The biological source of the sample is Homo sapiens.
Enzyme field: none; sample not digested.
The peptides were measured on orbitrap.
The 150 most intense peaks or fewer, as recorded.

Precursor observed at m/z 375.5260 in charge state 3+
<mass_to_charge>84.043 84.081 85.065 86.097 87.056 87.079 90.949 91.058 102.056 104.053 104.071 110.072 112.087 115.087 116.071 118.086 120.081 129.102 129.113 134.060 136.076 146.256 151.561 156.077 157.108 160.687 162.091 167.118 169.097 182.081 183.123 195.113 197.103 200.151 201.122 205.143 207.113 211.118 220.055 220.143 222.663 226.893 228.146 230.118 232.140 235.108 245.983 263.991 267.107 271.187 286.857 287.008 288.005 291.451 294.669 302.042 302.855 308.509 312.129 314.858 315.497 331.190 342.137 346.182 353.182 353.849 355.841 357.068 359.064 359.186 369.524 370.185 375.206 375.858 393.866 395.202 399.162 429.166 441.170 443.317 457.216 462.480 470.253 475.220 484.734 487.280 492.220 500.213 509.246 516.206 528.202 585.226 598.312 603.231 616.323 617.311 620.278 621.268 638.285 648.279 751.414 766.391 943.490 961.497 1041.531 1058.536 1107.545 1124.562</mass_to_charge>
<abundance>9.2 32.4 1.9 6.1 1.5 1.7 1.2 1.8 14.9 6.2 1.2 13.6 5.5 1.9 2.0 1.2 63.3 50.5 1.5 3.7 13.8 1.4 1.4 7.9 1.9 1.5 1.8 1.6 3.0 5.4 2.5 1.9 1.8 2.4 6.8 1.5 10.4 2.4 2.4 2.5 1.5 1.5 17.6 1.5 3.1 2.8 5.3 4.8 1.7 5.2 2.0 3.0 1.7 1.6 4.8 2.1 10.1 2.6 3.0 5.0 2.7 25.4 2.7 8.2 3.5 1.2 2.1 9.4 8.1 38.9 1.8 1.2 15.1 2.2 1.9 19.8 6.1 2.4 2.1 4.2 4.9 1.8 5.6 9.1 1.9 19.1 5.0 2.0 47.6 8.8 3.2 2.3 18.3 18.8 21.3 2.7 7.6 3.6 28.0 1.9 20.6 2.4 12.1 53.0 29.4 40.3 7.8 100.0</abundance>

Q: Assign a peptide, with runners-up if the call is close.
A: {"RAMKENGRY": "99%"}

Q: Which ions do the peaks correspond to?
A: 84.043 [immonium E-H2O], 84.081 [immonium K-NH3], 87.056 [immonium N], 102.056 [immonium E], 104.053 [immonium M], 112.087 [immonium R-NH3], 129.113 [a1], 136.076 [immonium Y], 182.081 [y1], 200.151 [a2], 211.118 [b2-NH3], 228.146 [b2], 331.190 [a3], 359.186 [b3], 369.524 [prec-H2O+++], 395.202 [y3], 457.216 [ENGR internal], 470.253 [b4-NH3], 484.734 [y8++], 487.280 [b4], 492.220 [y4-NH3], 509.246 [y4], 598.312 [b5-H2O], 616.323 [b5], 620.278 [y5-H2O], 621.268 [y5-NH3], 638.285 [y5], 766.391 [y6], 943.490 [b8], 1124.562 [prec]

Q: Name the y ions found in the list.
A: y1, y3, y4, y5, y6 and y8.

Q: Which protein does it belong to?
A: ATP-dependent RNA helicase DDX3X (DDX3X, O00571), residues 252 to 260.